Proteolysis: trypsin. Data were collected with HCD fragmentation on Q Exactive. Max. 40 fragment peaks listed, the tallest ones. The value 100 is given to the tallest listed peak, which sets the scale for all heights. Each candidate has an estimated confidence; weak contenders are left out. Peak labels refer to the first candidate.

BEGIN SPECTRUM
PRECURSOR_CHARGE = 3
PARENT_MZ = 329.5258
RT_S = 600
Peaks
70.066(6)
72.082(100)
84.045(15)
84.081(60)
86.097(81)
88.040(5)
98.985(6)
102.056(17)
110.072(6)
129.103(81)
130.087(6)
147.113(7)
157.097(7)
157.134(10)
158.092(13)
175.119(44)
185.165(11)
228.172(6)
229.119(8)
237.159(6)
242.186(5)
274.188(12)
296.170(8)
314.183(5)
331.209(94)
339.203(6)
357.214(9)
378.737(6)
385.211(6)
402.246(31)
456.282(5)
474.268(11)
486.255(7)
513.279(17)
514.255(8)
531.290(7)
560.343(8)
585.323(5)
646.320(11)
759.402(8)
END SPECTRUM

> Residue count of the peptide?
The peptide is 9 residues long.

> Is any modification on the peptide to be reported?
The answer is no.

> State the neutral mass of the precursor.
985.556 Da, the result of (m/z minus 1.00728) times 3.

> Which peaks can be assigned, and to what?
[(175.119, "y1+"), (274.188, "y2+"), (331.209, "y3+"), (402.246, "y4+"), (531.290, "y5+"), (646.320, "y6+"), (759.402, "y7+"), (228.172, "b2+"), (456.282, "b4+"), (585.323, "b5+"), (158.092, "y1-NH3+"), (314.183, "y3-NH3+"), (513.279, "y5-H2O+"), (129.103, "internal GV-CO"), (157.097, "internal GV"), (229.119, "internal LD"), (242.186, "internal KL"), (357.214, "internal KLD"), (486.255, "internal KLDE"), (72.082, "immonium V"), (84.045, "immonium E-H2O"), (84.081, "immonium K-NH3"), (86.097, "immonium L/I"), (88.040, "immonium D"), (102.056, "immonium E")]

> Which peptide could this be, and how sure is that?
1) VKLDEAGVR (0.98)

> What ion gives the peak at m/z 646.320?
m/z 646.320 = y6+; the last 6 residues (DEAGVR), charge 1+.

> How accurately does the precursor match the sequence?
The calculated m/z comes out at 329.5258, for an error of -0.1 ppm.